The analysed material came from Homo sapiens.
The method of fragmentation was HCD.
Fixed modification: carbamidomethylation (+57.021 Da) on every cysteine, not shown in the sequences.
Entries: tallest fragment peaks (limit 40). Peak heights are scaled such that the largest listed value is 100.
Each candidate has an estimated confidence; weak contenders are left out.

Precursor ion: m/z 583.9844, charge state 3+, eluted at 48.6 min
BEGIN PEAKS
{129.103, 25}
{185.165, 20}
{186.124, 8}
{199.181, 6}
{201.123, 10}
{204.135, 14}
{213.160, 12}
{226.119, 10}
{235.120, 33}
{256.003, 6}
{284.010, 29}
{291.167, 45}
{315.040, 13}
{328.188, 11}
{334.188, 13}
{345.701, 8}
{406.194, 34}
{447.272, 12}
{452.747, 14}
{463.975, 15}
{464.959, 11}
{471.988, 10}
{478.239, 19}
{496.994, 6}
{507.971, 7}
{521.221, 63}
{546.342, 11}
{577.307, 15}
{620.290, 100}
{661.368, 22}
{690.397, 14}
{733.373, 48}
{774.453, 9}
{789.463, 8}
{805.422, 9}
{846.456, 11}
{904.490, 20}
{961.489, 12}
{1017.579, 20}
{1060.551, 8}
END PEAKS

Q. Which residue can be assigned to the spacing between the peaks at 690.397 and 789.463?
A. With a residue mass of 99.068, valine (V) matches the gap of 99.066.

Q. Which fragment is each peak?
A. y2 +GK 204.135, y3 +S 291.167, y4 +D 406.194, y5 +D 521.221, y6 +V 620.290, y7 +L 733.373, y8 +L 846.456, y9 +D 961.489, y10 +V 1060.551, b4 478.239, b5 +V 577.307, b6 +L 690.397, b6^2 345.701, b7 +V 789.463, b8 +D 904.490, b8^2 452.747, b9 +L 1017.579, y1-18 129.103, y2-18 186.124, b2-18 226.119, int(VL-28) 185.165, int(VL) 213.160, int(PH) 235.120, int(LVD) 328.188, int(PHV) 334.188, int(PHVL) 447.272, int(PHVLV) 546.342, int(PHVLVD) 661.368

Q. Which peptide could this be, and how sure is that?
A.
1) DKPHVLVDLLVDDSGK - almost certain

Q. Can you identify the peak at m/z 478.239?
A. It is b4 at m/z 478.239: the first 4 residues (DKPH), charge 1+.

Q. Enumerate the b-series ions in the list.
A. b4, b5, b6, b7, b8 and b9.

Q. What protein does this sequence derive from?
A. Interferon gamma receptor 1 (IFNGR1, P15260), residues 458 to 473.